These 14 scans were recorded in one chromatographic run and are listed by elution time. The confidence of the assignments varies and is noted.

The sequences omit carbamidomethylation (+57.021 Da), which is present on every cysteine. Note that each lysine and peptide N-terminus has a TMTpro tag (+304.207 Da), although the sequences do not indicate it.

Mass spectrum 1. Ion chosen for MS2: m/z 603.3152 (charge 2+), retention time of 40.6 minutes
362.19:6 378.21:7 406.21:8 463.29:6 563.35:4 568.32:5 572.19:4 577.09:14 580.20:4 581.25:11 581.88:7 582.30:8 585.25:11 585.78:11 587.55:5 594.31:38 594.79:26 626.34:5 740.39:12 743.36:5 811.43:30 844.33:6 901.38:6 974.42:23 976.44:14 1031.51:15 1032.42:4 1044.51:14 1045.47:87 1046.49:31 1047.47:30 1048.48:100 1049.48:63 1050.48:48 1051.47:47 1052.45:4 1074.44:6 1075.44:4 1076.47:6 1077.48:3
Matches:
1) GTYNAYGR (secure, 99%)
Fragment annotation:
precursor-H2O^2+	594.31
b5	811.43
b6	974.42
b7	1031.51
b4	740.39
y3-NH3	378.21
b1	362.19
y7	844.33
b2	463.29
b3	626.34
y6	743.36
b7 iso1	1032.42
y5	580.20
y5-NH3	563.35

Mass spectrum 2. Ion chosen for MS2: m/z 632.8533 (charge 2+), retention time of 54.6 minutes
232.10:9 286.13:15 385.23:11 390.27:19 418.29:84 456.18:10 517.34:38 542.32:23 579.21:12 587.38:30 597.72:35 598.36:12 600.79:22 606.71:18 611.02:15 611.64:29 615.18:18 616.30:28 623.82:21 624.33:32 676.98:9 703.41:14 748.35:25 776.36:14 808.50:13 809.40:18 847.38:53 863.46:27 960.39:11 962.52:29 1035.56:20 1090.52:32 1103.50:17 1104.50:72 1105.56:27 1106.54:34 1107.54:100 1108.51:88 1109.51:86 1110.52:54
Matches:
1) LVDACVQR (probable, 95%)
Fragment annotation:
b1	418.29
y7	847.38
b2	517.34
b7	1090.52
precursor-H2O^2+	624.33
b6	962.52
y5-NH3	616.30
b5	863.46
y6	748.35
a1	390.27
y2-NH3	286.13
b4	703.41
y3-NH3	385.23

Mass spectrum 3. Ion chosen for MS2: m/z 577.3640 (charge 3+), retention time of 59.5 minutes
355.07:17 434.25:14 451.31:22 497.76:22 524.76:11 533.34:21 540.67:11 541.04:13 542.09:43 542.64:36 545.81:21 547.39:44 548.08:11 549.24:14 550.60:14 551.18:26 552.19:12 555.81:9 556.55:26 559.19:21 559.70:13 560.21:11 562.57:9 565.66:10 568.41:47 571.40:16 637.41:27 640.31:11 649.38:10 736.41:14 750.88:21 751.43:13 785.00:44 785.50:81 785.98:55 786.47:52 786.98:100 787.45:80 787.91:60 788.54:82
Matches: unknown

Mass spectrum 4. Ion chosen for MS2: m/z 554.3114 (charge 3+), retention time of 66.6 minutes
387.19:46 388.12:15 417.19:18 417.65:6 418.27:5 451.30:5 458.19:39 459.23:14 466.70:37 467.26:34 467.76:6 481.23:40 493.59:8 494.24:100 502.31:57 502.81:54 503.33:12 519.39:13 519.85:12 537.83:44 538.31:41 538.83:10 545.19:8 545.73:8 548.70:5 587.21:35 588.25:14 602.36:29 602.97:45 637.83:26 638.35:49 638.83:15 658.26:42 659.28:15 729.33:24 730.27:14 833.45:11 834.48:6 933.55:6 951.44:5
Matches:
1) LTGSLGVAAEAPDR (secure, 99%)
Fragment annotation:
b8^2+	502.31
b11^2+	638.35
y3	387.19
b9^2+	537.83
y6	658.26
y4	458.19
b7^2+	466.70
y5	587.21
b10^2+	602.36
y7	729.33
b6^2+	417.19
y6 iso1	659.28
y3 iso1	388.12
y7 iso1	730.27
y4 iso1	459.23
y5 iso1	588.25
b2	519.39
b6	833.45
b6 iso1	834.48

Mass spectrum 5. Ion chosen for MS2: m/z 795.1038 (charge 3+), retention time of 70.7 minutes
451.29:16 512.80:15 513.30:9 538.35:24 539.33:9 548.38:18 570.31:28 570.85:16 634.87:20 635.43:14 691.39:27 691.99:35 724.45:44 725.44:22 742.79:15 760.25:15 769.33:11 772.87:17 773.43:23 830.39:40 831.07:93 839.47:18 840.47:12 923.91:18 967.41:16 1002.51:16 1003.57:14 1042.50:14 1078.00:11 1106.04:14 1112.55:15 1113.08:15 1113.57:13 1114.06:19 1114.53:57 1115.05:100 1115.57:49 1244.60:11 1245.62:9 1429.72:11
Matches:
1) KATDDELYDWSK (secure, 99%)
Fragment annotation:
y3	724.45
b9^2+	830.39
b5^2+	570.31
b7^2+	691.39
y2	538.35
y3 iso1	725.44
b6^2+	634.87
y4	839.47
b10^2+	923.91
b8^2+	772.87
y1	451.29
y5	1002.51
b11^2+	967.41
b4^2+	512.80
y4 iso1	840.47
y7	1244.60
y2 iso1	539.33
y7 iso1	1245.62

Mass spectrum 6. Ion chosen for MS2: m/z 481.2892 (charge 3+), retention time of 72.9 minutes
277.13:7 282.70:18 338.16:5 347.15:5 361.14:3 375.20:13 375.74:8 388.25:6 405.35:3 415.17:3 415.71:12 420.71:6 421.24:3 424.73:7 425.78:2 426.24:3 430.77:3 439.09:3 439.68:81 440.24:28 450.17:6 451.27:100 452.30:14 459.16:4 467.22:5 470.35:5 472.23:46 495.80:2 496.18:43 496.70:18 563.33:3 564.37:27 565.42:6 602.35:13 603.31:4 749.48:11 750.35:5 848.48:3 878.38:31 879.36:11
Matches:
1) APEFELK (favoured, 75%)
2) MEELALK (outside chance, 15%)
More than one sequence is compatible with the scan.
Fragment annotation, taking the likeliest candidate:
y1	451.27
b5^2+	439.68
b6^2+	496.18
b5	878.38
y2	564.37
y2^2+	282.70
y1 iso1	452.30
b3	602.35
b4^2+	375.20
b5 iso1	879.36
b4	749.48
y2 iso1	565.42
y4^2+	420.71
b4 iso1	750.35
b3 iso1	603.31
b5-H2O^2+	430.77

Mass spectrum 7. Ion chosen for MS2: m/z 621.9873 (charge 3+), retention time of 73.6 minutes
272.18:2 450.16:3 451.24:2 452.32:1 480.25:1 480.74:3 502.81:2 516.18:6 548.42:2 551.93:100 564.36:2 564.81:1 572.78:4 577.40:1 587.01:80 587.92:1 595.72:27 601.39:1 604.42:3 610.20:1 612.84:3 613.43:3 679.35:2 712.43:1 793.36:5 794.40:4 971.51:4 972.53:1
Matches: not identified

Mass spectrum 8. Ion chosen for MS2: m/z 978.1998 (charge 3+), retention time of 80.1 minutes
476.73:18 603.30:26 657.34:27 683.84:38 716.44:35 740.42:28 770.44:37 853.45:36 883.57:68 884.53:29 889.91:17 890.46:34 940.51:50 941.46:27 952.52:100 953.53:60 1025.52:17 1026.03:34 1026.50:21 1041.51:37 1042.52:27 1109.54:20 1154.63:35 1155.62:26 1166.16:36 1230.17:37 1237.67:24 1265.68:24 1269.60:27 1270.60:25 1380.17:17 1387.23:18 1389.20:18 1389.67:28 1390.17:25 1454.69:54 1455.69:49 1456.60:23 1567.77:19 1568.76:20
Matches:
1) TGGHLLSPGIQLGQDLTSHLQATQR (secure, 99%)
Fragment annotation:
b7-H2O	952.52
b6	883.57
b7-H2O iso1	953.53
y13	1454.69
y8	940.51
y13 iso1	1455.69
b11^2+	683.84
b21^2+	1230.17
y9	1041.51
b5	770.44
y7	853.45
y10	1154.63
y6	716.44
y19^2+	1026.03
b15^2+	890.46
b6 iso1	884.53
b12^2+	740.42
y8 iso1	941.46
y11	1269.60
b4	657.34
y9 iso1	1042.52
y5	603.30
y10 iso1	1155.62
y11 iso1	1270.60
b22^2+	1265.68
b10	1237.67
y14 iso1	1568.76
b19^2+	1109.54
y14	1567.77
b24^2+	1380.17

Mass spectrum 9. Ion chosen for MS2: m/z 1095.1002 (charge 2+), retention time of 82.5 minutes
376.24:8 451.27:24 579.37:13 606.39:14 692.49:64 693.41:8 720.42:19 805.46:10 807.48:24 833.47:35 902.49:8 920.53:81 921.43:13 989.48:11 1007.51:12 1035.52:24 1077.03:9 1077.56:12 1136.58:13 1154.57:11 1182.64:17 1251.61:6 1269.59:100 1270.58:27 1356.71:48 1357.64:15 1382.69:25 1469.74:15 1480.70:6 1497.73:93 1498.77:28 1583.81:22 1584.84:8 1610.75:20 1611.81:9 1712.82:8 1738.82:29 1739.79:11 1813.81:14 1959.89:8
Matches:
1) ATENLSSFDLDLQK (secure, 99%)
Fragment annotation:
y8 or b9	1269.59
b11	1497.73
y5	920.53
y3	692.49
y9	1356.71
b5	833.47
b13	1738.82
b11 iso1	1498.77
b10	1382.69
y6	1035.52
y4	807.48
y1	451.27
y11	1583.81
b12	1610.75
b4	720.42
y7	1182.64
y10	1469.74
y9 iso1	1357.64
y13	1813.81
b3	606.39
y2	579.37
y5 iso1	921.43
b8-H2O	1136.58
b7	1007.51
b13 iso1	1739.79
b7-H2O	989.48
b8	1154.57
a5	805.46
b12 iso1	1611.81
y3 iso1	693.41
b1	376.24
y12	1712.82
y11 iso1	1584.84
b11-NH3	1480.70

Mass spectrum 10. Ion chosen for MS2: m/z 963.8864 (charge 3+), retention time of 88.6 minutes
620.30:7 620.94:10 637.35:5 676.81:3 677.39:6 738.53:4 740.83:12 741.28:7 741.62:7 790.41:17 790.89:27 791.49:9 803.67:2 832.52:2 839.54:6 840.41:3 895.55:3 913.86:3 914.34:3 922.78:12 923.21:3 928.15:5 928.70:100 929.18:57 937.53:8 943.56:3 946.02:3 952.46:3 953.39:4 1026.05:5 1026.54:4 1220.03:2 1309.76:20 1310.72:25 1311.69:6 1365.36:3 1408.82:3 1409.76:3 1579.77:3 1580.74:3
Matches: none found

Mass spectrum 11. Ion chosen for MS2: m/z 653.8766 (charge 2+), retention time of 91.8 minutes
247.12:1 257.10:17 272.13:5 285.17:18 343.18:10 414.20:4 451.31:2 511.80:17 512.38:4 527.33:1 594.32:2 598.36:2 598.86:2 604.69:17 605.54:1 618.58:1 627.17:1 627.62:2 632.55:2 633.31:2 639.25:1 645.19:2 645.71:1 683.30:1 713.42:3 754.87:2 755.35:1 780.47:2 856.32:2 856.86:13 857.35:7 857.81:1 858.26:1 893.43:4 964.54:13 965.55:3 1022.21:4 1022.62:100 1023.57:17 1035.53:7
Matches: unidentified

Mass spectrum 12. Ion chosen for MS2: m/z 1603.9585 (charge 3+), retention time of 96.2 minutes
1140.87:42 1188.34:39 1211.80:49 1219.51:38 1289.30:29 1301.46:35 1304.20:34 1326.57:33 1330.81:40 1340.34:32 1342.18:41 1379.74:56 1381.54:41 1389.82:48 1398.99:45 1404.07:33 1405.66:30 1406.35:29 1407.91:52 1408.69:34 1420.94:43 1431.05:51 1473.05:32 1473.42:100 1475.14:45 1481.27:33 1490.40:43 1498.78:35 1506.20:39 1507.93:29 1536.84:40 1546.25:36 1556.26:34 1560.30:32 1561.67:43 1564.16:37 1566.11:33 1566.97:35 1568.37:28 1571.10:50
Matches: no confident match

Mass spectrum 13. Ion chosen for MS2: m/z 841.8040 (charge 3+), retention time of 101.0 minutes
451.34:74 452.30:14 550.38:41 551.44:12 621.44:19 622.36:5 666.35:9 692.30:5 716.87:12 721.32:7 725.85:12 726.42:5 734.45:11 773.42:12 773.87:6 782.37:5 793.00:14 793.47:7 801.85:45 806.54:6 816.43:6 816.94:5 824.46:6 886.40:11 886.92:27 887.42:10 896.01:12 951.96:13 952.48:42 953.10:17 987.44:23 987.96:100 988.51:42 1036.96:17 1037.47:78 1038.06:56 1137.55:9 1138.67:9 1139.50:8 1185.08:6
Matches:
1) LAEFGTTIFAEM[+15.9949]SALAVK (probable, 90%)
Fragment annotation:
b16^2+	987.96
b17^2+	1037.47
y1	451.34
b15^2+	952.48
y2	550.38
y3	621.44
y1 iso1	452.30
y2 iso1	551.44
b14-H2O^2+	886.40
y4	734.45
b8	1137.55
b12^2+	816.43
y3 iso1	622.36

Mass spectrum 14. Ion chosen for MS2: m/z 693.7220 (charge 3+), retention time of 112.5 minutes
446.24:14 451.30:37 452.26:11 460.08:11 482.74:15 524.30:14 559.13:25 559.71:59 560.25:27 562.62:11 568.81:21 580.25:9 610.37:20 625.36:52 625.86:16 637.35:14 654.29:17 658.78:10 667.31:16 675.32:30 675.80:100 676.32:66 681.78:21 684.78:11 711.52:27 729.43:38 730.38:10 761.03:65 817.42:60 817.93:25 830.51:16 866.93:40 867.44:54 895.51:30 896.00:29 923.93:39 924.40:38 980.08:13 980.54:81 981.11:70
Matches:
1) ASTDDAVTALTGLIVGGLT (uncertain, 60%)
Fragment annotation:
b11^2+	675.80
b18^2+	980.54
b13^2+	761.03
b14^2+	817.42
b15^2+	867.44
b10^2+	625.36
b17^2+	923.93
y8	729.43
b16^2+	895.51
y8-H2O	711.52
b9^2+	568.81
y9	830.51
y5	446.24
y8 iso1	730.38

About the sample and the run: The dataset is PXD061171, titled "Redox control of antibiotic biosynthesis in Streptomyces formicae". The sample under study is from Streptomyces formicae. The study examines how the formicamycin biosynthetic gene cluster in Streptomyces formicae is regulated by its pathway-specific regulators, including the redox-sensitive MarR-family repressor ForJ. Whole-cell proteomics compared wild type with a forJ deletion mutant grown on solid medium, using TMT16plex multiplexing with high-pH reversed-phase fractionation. Sample details: material: whole-cell biomass; medium: SFM agar; time: 5 days growth. Digestion of the proteins employed trypsin. Data were collected with CID fragmentation on Orbitrap Eclipse. Fragment m/z values are accurate only to about 0.5.